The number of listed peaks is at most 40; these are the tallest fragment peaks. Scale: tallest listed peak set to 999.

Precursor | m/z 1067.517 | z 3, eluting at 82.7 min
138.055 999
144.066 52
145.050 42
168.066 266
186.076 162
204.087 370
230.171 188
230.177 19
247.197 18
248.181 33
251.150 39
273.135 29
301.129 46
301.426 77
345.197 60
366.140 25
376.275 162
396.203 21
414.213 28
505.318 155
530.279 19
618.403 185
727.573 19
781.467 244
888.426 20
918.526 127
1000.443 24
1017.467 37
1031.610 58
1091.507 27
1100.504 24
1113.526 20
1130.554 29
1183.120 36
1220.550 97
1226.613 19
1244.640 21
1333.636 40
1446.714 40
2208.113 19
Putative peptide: unknown
Precursor neutral mass: 3199.529 Da

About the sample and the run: organism=Mus musculus. Experimental condition: run type: fraction series; material: hippocampus; time: 12 months of age; extract: RIPA-insoluble fraction (8 M urea, 2% SDS); tmt mix: wild type and N40K transgenic; fraction: 33. Digestion of the proteins employed trypsin. Instrument = Q Exactive HF; fragmentation = HCD.